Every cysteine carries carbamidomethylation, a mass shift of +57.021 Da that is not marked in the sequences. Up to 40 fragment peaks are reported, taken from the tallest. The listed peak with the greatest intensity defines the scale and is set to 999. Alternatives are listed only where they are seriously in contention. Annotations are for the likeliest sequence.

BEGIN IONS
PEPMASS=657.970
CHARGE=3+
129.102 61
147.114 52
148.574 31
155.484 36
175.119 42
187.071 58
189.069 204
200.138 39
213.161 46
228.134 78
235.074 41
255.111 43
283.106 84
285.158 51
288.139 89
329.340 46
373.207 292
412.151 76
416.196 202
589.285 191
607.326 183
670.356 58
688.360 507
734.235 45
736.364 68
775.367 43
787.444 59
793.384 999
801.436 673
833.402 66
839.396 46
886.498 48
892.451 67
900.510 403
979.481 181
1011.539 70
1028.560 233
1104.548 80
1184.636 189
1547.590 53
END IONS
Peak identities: 175.119 y1 | 607.326 y5 | 736.364 y6 | 793.384 y7 | 892.451 y8 | 979.481 y9 | 775.367 y7-H2O
First choice: LSM[Oxidation]SDVDTGASVGEGEVFR, probability 90%
Chemical formula: C81H130N22O33S
Calculated mass: 1970.8891 Da
Cleavages seen: 6 of 18
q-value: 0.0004
Observed mass: 1970.888 Da

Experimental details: The study covers Spodoptera frugiperda and Trichoplusia ni. Cell pellets lysed by sonication in RapiGest, reduced/alkylated, TCA precipitated, LysC/trypsin digested, HLB desalted, offline high-pH RP fractionation into 10 pooled fractions; nanoLC-MS/MS DDA HCD on Orbitrap Fusion Lumos. Sample conditions: strain: High Five; material: cells; extract: tryptic peptides, high pH reversed-phase prefractionated; method: MaxQuant Andromeda peak list, HCD FTMS. The digest was prepared with trypsin. Processing: isotope clusters collapsed and converted to charge 1; other peaks left as measured.